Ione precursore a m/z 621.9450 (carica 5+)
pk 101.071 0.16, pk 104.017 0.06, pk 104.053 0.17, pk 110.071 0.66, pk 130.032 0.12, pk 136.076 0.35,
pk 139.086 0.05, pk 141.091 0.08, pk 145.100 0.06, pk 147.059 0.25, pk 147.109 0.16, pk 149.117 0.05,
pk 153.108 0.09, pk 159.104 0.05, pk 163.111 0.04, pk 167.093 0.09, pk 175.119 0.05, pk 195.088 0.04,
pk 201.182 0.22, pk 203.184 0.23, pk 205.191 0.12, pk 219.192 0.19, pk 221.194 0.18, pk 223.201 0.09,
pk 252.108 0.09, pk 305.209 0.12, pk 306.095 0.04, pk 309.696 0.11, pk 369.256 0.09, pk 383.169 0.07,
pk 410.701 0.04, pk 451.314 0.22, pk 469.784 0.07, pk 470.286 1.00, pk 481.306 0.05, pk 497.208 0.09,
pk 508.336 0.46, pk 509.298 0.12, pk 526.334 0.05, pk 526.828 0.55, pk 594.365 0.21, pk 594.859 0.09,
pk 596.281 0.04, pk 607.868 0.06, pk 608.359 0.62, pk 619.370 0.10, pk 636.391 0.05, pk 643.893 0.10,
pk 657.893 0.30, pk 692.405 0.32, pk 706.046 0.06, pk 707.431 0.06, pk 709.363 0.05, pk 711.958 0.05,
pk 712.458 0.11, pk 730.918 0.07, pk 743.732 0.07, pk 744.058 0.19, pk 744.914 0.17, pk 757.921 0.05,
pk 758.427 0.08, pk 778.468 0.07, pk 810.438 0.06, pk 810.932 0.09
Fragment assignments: 451.314 is y1+, 508.336 is y2+, 636.391 is y3+, 707.431 is y4+, 778.468 is y5+, 369.256 is b1++, 470.286 is b3++, 526.828 is b4++, 608.359 is b5++, 657.893 is b6++, 744.914 is b7++, 810.438 is b8++, 619.370 is y3-NH3+, 252.108 is int(HN), 101.071 is immonium Q, 104.053 is immonium M, 110.071 is immonium H, 136.076 is immonium Y, 305.209 is tag ion
Best hit: [iTRAQ8plex]-K[iTRAQ8plex]SDIYVC[Propionamide]MISSAHNVAAQGK[iTRAQ8plex] (very likely, 90%)
Modifications: an iTRAQ 8-plex tag on the N-terminus, an iTRAQ 8-plex tag on K1, propionamide on C7 and an iTRAQ 8-plex tag on K20
Formula: C114[13C]21H225N36[15N]3O39S2

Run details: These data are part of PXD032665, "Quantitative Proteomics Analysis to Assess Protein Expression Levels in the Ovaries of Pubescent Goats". Organism(s): Capra hircus. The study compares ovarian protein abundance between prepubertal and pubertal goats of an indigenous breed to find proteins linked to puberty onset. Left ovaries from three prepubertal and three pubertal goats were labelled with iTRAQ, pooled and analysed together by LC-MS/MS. The sample: strain: Anhui white goat; material: ovary; itraq mix: prepubertal and pubertal ovaries. Digestion was done with trypsin. Instrument of acquisition: Q Exactive HF.